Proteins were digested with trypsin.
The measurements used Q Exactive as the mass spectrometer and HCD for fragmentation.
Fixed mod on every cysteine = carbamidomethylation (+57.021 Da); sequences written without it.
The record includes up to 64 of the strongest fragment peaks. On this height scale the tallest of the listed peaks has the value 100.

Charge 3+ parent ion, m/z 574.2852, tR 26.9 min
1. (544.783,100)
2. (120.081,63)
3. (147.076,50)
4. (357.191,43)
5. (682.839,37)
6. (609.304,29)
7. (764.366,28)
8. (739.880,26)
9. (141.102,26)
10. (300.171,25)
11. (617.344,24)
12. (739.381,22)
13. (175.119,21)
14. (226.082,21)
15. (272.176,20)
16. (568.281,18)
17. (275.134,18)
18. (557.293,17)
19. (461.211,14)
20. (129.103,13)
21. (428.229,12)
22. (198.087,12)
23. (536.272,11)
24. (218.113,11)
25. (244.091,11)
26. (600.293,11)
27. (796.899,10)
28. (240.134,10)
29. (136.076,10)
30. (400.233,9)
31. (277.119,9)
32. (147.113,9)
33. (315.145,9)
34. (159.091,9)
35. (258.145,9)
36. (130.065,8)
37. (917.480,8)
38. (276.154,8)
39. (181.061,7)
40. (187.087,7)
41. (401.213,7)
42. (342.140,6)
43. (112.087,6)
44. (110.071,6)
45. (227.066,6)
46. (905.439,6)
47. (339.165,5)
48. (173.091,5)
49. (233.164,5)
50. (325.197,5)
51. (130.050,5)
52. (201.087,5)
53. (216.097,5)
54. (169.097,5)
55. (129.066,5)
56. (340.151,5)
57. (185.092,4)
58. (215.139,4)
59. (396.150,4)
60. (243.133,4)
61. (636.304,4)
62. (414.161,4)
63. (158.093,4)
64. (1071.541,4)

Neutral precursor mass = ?
Computed: 1719.834 Da. Method: (m/z − 1.00728) × 3.

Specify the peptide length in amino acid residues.
15 residues.

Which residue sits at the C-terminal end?
Arginine, written R.

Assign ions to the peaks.
544.78 → y10²⁺
120.08 → immonium F
682.84 → y12²⁺
609.30 → y11²⁺
764.37 → y7
739.88 → y13²⁺ isotope
141.10 → internal PA-CO
739.38 → y13²⁺
175.12 → y1
226.08 → b2-H2O
568.28 → prec-H2O³⁺
536.27 → y10-NH3²⁺
244.09 → b2
600.29 → y11-H2O²⁺
796.90 → y14²⁺
136.08 → immonium Y
277.12 → internal FE
112.09 → immonium R-NH3
227.07 → b2-NH3
339.17 → b3-H2O
325.20 → internal PAR
216.10 → a2
169.10 → internal PA
340.15 → b3-NH3
158.09 → y1-NH3
1071.54 → y10-NH3

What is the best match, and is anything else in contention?
QDLFEPARPGYSNAR
Confidence: 99%

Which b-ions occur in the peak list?
b2.

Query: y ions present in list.
y1, y7, y10, y11, y12, y13 and y14.